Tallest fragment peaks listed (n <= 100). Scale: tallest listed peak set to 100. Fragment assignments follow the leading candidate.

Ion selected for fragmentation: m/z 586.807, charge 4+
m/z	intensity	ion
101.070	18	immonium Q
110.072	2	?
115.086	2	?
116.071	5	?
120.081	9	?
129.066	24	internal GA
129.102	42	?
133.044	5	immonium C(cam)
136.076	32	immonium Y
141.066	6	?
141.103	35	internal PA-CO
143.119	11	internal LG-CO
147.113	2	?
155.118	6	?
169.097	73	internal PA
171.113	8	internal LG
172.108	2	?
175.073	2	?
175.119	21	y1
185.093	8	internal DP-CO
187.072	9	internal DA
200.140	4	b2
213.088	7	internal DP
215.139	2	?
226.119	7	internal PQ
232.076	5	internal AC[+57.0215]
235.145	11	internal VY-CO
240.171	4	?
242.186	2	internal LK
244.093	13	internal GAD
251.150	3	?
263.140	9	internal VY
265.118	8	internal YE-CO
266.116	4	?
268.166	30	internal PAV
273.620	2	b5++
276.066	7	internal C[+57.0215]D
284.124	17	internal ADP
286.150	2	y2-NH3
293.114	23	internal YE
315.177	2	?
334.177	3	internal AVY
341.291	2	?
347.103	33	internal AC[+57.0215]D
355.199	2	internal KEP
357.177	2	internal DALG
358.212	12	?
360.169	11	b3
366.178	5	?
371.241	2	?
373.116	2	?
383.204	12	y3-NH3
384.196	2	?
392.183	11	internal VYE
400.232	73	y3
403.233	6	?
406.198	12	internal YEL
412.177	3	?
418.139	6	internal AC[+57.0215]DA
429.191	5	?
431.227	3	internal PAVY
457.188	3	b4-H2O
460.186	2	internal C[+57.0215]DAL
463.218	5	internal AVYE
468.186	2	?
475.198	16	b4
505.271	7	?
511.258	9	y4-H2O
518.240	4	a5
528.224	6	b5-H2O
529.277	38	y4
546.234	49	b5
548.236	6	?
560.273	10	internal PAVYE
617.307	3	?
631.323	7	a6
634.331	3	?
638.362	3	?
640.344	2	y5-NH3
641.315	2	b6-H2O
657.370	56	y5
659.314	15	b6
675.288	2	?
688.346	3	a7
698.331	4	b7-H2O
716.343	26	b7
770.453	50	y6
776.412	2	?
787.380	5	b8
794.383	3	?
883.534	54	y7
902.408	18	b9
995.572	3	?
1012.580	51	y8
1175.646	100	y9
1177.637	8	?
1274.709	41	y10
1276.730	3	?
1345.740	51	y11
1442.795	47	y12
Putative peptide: KAC[+57.0215]DALGADPAVYELLKEPQR - 99%
Chemical formula: C102H166N28O33S
Theoretical neutral mass: 2343.1893 Da
Precursor neutral mass: 2343.199 Da
Residues whose order the peaks leave open: K1-A2, P19-Q20

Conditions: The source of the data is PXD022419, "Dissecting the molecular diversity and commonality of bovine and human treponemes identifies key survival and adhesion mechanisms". Protease: trypsin. For these measurements the instrument was Q Exactive.